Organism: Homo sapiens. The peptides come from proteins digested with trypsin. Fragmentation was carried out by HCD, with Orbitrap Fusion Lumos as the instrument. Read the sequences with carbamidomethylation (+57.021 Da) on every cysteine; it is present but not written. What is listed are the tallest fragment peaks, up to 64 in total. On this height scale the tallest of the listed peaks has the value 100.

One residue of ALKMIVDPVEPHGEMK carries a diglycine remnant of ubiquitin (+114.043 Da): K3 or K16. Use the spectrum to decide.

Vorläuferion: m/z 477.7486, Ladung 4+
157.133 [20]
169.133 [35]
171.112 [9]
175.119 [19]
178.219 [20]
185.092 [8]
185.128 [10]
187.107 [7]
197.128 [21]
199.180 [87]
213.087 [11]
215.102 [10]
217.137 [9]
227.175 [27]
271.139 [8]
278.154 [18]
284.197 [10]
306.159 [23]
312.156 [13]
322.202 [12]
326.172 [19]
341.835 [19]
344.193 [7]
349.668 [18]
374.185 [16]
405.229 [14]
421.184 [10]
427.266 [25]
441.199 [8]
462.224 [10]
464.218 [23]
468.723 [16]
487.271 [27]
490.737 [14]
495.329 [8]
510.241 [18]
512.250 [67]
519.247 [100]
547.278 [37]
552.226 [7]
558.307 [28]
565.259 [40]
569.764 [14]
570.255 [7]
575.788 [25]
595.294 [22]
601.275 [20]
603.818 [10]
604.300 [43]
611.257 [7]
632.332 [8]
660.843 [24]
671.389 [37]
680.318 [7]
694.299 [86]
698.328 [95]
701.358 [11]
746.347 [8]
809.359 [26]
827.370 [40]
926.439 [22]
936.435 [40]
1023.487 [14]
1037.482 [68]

The site of modification is K3; the peptide is ALK[+114.0429]MIVDPVEPHGEMK. K3 accounts for y9^2+ at 512.250, y6 at 698.328 and y7 at 827.370, which K16 cannot do.

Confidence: very high, 99%
Assignments: a2 157.133, b2 185.128, y2 278.154, internal-VDP 312.156, internal-PVE 326.172, y9^3+ 341.835, y6^2+ 349.668, internal-EPHG 421.184, b3 427.266, internal-DPVE 441.199, y4 464.218, internal-LK[+114.0429]M 487.271, y9^2+ 512.250, internal-PHGEM 552.226, b4 558.307, y10^2+ 569.764, y5 601.275, b5 671.389, y6-18 680.318, y6 698.328, y7-18 809.359, y7 827.370, y8 926.439, y9 1023.487